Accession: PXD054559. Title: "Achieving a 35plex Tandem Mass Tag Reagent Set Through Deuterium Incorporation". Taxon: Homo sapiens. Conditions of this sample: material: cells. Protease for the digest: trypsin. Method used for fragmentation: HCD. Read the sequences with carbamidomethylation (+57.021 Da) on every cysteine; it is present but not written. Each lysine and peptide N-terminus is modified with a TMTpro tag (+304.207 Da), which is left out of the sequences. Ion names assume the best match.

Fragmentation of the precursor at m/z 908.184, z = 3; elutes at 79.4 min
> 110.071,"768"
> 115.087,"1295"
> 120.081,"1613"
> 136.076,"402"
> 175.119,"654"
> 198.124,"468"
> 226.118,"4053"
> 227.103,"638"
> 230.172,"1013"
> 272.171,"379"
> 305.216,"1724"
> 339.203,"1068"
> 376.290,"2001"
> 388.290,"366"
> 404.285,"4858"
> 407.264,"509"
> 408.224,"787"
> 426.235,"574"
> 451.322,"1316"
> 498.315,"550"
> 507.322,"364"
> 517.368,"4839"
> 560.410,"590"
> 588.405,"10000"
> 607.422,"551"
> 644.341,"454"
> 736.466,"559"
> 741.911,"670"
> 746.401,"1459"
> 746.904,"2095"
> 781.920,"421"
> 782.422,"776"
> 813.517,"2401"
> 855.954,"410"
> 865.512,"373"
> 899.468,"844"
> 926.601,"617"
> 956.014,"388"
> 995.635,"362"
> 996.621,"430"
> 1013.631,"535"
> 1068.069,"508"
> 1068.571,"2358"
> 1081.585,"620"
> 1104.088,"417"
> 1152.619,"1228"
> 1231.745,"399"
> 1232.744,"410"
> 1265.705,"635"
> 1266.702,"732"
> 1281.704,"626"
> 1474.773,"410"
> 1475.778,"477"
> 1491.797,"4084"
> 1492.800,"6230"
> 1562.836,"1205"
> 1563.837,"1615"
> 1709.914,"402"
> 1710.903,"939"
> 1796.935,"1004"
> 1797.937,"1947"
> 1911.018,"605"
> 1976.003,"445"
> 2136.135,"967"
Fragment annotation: b3 = 588.405 | y10 iso1 = 1492.800 | b1 = 404.285 | b2 = 517.368 | y10 = 1491.797 | internal PQ = 226.118 | b5 = 813.517 | y10^2 iso1 = 746.904 | a1 = 376.290 | y13 iso1 = 1797.937 | cleaved tag = 305.216 | y11 iso1 = 1563.837 | immonium F = 120.081 | y10^2 = 746.401 | y1 = 451.322 | y7 = 1152.619 | y11 = 1562.836 | internal PQI = 339.203 | y13 = 1796.935 | y11^2 iso1 = 782.422 | y8 iso1 = 1266.702 | internal PE = 227.103 | y8 = 1265.705 | y6 = 1081.585 | b6 = 926.601 | a3 = 560.410 | internal PQIS = 426.235 | y3 = 736.466 | y2 = 607.422 | b7 = 1013.631 | y16^2 = 1068.069 | y10-NH3 iso1 = 1475.778 | internal PQ-CO = 198.124 | internal PQISFA = 644.341 | y11^2 = 781.920 | b9 iso1 = 1232.744 | y10-NH3 = 1474.773 | y12 = 1709.914 | b9 = 1231.745 | y4 = 865.512 | b7-H2O = 995.635
Best candidate: VLAPQISFAPEIASEEERK - 99%
Molecular formula: C110[13C]14H202N26[15N]4O37; Share of listed intensity explained: 80%; Bond coverage: 15 of 18; Protein match: Ribosyldihydronicotinamide dehydrogenase [quinone] (NQO2, P16083); Neutral mass: 2721.530 Da; Order not shown by the fragments: P4-Q5, P10-E11, S14-E15